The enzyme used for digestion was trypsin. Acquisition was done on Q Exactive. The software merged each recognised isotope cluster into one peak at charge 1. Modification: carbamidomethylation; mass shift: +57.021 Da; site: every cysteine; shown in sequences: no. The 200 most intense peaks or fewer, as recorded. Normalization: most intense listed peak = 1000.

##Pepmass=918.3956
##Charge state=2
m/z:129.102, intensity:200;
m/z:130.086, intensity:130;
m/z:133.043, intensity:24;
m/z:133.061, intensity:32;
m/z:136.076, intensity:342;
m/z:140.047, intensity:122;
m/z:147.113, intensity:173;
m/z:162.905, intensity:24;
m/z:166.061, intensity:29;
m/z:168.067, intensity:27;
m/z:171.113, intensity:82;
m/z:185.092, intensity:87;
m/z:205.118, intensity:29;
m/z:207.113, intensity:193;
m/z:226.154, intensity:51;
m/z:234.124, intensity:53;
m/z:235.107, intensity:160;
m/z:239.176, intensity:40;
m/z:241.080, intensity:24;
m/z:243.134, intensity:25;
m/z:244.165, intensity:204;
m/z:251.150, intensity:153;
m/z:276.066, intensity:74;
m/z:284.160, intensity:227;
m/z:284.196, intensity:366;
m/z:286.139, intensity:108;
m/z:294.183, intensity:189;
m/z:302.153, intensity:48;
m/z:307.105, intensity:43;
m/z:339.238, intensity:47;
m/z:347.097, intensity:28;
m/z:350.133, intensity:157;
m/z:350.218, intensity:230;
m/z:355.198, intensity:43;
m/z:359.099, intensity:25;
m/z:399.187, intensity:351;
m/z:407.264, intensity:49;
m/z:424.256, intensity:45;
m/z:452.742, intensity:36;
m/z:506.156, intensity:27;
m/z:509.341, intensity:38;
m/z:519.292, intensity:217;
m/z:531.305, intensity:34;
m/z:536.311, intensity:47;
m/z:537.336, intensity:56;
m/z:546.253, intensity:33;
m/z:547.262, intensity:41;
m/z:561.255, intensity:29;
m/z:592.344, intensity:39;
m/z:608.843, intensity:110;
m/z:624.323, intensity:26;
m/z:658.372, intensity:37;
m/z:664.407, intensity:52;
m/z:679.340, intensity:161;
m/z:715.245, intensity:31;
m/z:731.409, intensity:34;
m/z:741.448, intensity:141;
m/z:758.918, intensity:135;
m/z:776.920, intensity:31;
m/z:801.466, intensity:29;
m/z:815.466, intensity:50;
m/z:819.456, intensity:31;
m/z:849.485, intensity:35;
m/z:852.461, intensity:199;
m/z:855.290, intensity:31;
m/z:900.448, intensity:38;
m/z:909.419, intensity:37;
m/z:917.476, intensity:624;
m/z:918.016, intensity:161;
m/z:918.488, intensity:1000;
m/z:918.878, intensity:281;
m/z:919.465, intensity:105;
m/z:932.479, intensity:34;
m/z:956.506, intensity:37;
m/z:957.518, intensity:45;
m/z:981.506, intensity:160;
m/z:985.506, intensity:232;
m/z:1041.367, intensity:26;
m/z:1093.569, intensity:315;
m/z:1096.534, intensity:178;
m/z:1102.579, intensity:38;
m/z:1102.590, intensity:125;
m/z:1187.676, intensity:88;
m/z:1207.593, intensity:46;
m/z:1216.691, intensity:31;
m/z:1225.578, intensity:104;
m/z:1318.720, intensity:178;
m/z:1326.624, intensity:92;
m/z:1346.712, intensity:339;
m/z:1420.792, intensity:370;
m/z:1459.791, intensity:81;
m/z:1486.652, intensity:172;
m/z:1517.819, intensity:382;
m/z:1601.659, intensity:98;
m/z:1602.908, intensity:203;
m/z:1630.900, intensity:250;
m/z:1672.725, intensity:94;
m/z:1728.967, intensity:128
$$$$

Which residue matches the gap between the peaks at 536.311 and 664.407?
Subtraction gives 128.096, which matches the residue mass of lysine (K) (128.095).

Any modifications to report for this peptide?
Negative.

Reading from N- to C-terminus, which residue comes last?
Lysine, i.e. K.

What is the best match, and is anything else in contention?
YADCTEDEGMKELFK (99%)

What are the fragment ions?
ion	m/z
y1-H2O	129.102
y1-NH3	130.086
Imm-C(cam)	133.043
Imm-Y	136.076
y1	147.113
a2	207.113
b2	235.107
y2	294.183
b3	350.133
y3	407.264
int(DCTE)	506.156
y4-NH3	519.292
y4	536.311
y5	664.407
y7	852.461
b7	855.290
y8	981.506
b9	1041.367
y9	1096.534
y10	1225.578
y11	1326.624
y12	1486.652
y13	1601.659
y14	1672.725

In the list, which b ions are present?
b2, b3, b7 and b9.

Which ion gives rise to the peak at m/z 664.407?
Assignment for m/z 664.407: y5, i.e. the last 5 residues (KELFK), charge 1+.